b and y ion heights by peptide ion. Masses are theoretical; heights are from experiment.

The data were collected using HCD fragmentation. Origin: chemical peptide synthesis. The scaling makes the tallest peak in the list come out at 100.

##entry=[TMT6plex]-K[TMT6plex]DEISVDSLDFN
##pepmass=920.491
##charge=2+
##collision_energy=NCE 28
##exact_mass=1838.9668
133.061 2 y1
280.129 5 y2
395.156 1 y3
565.845 5 b6^2
595.272 1 y5
623.358 36 b7^2
666.874 15 b8^2
702.455 5 b2
723.416 14 b9^2
780.930 100 b10^2
831.498 2 b3
854.464 33 b11^2
944.582 4 b4
1031.614 2 b5
1130.682 2 b6
1245.709 3 b7
1445.825 1 b9
1560.852 2 b10

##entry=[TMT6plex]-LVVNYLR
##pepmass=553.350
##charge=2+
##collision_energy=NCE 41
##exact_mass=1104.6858
175.119 85 y1
288.203 11 y2
343.254 46 b1
442.323 63 b2
451.266 7 y3
541.391 49 b3
565.309 8 y4
655.434 100 b4
664.378 15 y5
763.446 27 y6
818.497 23 b5

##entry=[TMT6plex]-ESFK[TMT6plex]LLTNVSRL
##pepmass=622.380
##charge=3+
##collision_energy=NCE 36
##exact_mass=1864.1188
132.102 6 y1
288.203 8 y2
359.213 26 b1
375.235 8 y3
446.245 12 b2
474.303 8 y4
475.789 48 b4^2
532.331 62 b5^2
588.346 14 y5
588.873 62 b6^2
593.313 8 b3
636.914 6 y9^2
639.397 32 b7^2
689.394 30 y6
696.419 100 b8^2
710.448 10 y10^2
745.953 36 b9^2
753.964 36 y11^2
789.469 32 b10^2
802.478 26 y7
915.562 16 y8

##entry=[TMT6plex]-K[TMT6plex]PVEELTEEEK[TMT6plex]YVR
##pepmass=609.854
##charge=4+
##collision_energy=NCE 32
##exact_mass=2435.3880
175.119 36 y1
274.187 3 y2
294.218 90 b1^2
342.744 2 b2^2
392.278 12 b3^2
397.758 18 y4^2
456.800 19 b4^2
462.279 27 y5^2
521.321 27 b5^2
526.801 29 y6^2
577.863 23 b6^2
587.428 16 b1
591.322 6 y7^2
617.330 12 y13^3
628.387 18 b7^2
641.846 12 y8^2
667.389 36 b11^3
692.908 24 b8^2
698.388 19 y9^2
721.743 41 b12^3
754.766 42 b13^3
757.429 19 b9^2
762.909 17 y10^2
821.951 9 b10^2
827.430 26 y11^2
876.964 9 y12^2
925.491 100 y13^2

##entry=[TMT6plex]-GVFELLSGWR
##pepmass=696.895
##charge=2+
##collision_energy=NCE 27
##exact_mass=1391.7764
175.119 94 y1
287.192 29 b1
361.198 8 y2
386.260 90 b2
418.220 14 y3
505.252 18 y4
533.328 18 b3
618.336 16 y5
662.371 100 b4
731.420 73 y6
775.455 37 b5
888.539 41 b6
975.571 27 b7
1007.531 32 y8
1106.599 12 y9
1218.672 16 b9

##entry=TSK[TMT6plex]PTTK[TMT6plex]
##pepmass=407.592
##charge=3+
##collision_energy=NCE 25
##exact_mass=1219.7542
189.087 8 b2
239.165 3 y2^2
273.676 2 b3^2
322.202 2 b4^2
338.216 100 y4^2
372.726 2 b5^2
376.276 24 y1
477.323 59 y2
516.845 23 y5^2
546.345 74 b3
560.361 6 y6^2
578.371 49 y3
675.424 44 y4

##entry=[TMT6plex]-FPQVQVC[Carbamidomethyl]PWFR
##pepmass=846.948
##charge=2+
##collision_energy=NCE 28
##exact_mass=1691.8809
175.119 9 y1
322.187 2 y2
377.239 100 b1
474.291 2 b2
602.350 6 b3
605.319 7 y4
658.832 22 y10^2
701.418 6 b4
765.350 7 y5
829.477 6 b5
864.419 4 y6
928.545 6 b6
992.477 7 y7
1088.576 9 b7
1091.546 4 y8
1219.604 2 y9
1316.657 44 y10
1371.708 1 b9
1518.776 2 b10

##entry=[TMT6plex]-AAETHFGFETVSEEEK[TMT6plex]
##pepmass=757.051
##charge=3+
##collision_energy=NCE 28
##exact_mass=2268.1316
301.207 1 b1
370.200 44 b5^2
372.244 1 b2
376.276 19 y1
443.735 23 b6^2
472.245 40 b7^2
501.287 12 b3
505.318 23 y2
545.780 32 b8^2
602.335 17 b4
610.301 78 b9^2
634.361 32 y3
660.825 48 b10^2
692.346 1 y10^2
710.359 30 b11^2
739.394 26 b5
753.875 20 b12^2
763.404 29 y4
765.880 3 y11^2
818.396 10 b13^2
834.409 2 y12^2
850.436 100 y5
882.918 12 b14^2
884.933 4 y13^2
886.462 5 b6
943.484 2 b7
947.439 6 b15^2
949.504 26 y6
1050.552 26 y7
1090.552 2 b8
1179.594 15 y8
1219.594 3 b9
1326.663 5 y9
1383.684 13 y10
1530.753 2 y11